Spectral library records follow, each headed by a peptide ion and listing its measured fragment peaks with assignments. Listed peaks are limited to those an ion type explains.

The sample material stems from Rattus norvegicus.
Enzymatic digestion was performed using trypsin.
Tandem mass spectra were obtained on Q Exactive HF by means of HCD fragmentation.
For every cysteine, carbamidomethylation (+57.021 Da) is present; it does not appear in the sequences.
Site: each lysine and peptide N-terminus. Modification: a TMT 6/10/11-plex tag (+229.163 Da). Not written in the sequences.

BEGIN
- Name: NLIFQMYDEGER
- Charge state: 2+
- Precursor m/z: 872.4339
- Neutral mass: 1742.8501
M/Z  norm. int. %  assignment
120.081  10  immonium F
136.076  39  immonium Y
158.092  9  y1-NH3
175.119  55  y1
230.171  100  tag ion
344.213  51  b1
361.185  33  y3
429.303  22  a2
457.297  49  b2
490.227  83  y4
570.383  57  b3
717.456  18  b4
845.508  36  b5
863.926  29  precursor-NH3²⁺
899.357  11  y7
976.549  15  b6
1174.475  30  y9
1254.641  25  b8
1287.566  18  y10
1400.650  12  y11
1401.658  12  y11 isotope
END
How sure: high

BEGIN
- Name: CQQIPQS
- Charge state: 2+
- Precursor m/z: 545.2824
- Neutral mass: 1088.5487
M/Z  norm. int. %  assignment
101.071  12  immonium Q
216.098  11  y2-H2O
217.082  6  y2-NH3
230.170  48  tag ion
234.109  12  y2
313.152  7  y3-H2O
314.134  18  y3-NH3
331.162  62  y3
390.200  9  b1
618.322  14  a3
646.320  100  b3
731.409  19  a4
759.404  53  b4
END
How sure: fairly high

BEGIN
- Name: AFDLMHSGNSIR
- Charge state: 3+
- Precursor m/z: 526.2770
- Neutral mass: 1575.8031
M/Z  norm. int. %  assignment
104.054  21  immonium M
110.072  100  immonium H
112.088  4  immonium R-NH3
120.081  4  immonium F
158.093  6  y1-NH3
175.119  31  y1
225.099  4  int(HS)
230.171  18  tag ion
269.106  3  int(MH)
301.209  6  b1
346.137  3  int(SGNS)
376.694  9  y7-H2O²⁺
385.700  18  y7²⁺
448.276  3  b2
516.265  3  b7²⁺
520.270  4  precursor-H2O³⁺
546.300  19  y5
563.302  65  b3
615.325  3  y6-H2O
616.309  3  y6-NH3
633.333  61  y6
676.389  46  b4
752.386  3  y7-H2O
770.392  26  y7
779.432  6  a5
807.428  33  b5
901.434  4  y8
END
How sure: high

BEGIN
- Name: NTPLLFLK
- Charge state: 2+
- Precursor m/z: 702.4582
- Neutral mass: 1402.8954
M/Z  norm. int. %  assignment
120.081  15  immonium F
230.171  88  tag ion
316.219  7  a1
344.214  46  b1
376.276  100  y1
417.267  35  a2
445.262  66  b2
489.360  60  y2
627.402  7  a4
636.430  43  y3
655.399  23  b4
693.452  19  precursor-H2O²⁺
693.945  26  precursor-NH3²⁺
740.489  8  a5
749.513  22  y4
768.482  27  b5
915.548  20  b6
959.652  70  y6
1028.640  14  b7
1060.698  13  y7
END
How sure: high

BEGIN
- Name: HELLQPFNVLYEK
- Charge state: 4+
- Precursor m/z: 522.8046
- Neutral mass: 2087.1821
M/Z  norm. int. %  assignment
101.072  8  immonium Q
102.055  6  immonium E
120.081  51  immonium F
136.076  53  immonium Y
217.134  15  int(PF-CO)
230.171  43  tag ion
245.128  10  int(PF)
305.184  5  b3²⁺
359.172  42  int(PFN)
361.723  6  b4²⁺
367.227  6  b1
376.276  100  y1
425.754  40  b5²⁺
458.244  7  int(PFNV)
474.276  9  b6²⁺
487.306  7  y2-H2O
496.273  8  b2
505.319  48  y2
547.819  7  b7²⁺
604.839  12  b8²⁺
609.358  15  b3
654.370  9  b9²⁺
654.871  10  b9²⁺ isotope
668.383  77  y3
704.438  4  b4-H2O
722.443  23  b4
781.467  13  y4
850.500  68  b5
END
How sure: high

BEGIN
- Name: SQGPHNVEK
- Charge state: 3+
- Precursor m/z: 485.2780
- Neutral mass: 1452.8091
M/Z  norm. int. %  assignment
110.072  100  immonium H
230.171  22  tag ion
368.701  16  b5²⁺
376.276  21  y1
425.723  16  b6²⁺
475.258  4  b7²⁺
479.602  9  precursor-NH3³⁺
502.282  19  b3
505.320  17  y2
560.306  18  y8-H2O²⁺
604.389  8  y3
718.433  12  y4
END
How sure: high